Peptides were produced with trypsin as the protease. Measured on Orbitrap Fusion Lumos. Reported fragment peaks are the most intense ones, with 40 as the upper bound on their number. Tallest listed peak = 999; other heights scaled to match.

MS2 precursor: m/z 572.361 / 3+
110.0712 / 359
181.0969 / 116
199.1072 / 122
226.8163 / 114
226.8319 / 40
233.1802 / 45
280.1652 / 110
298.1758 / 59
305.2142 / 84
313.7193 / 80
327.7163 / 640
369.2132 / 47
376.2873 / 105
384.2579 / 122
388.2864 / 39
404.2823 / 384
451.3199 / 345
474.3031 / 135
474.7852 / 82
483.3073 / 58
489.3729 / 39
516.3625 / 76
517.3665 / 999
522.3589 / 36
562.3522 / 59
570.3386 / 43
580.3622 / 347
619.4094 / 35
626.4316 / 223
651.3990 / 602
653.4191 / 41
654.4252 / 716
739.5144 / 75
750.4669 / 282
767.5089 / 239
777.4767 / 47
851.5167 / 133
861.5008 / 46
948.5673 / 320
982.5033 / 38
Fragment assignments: {"y1": 451.3199, "y2": 580.3622, "y3": 651.3990, "y4": 750.4669, "y5": 851.5167, "y6": 948.5673, "y6^2": 474.7852, "b1": 404.2823, "b2": 517.3665, "b3": 654.4252, "b3^2": 327.7163, "b4": 767.5089, "b4^2": 384.2579, "b6^2": 483.3073, "y2-18": 562.3522, "b6-18^2": 474.3031, "a1": 376.2873, "a2": 489.3729, "a3": 626.4316, "a4": 739.5144, "internal PT-18": 181.0969, "internal PT": 199.1072, "internal PTV-18": 280.1652, "internal PTV": 298.1758, "internal PTVA": 369.2132, "imm. H": 110.0712, "whole tag": 305.2142}
Plausible peptides: {"(tmtpro)-VLHLPTVAEK(tmtpro)": "99%"}
PTMs: a TMTpro tag on the N-terminus and a TMTpro tag on K10; Bonds covered: 9 of 9; Measured neutral mass: 1714.061 Da; Order taken from the database: none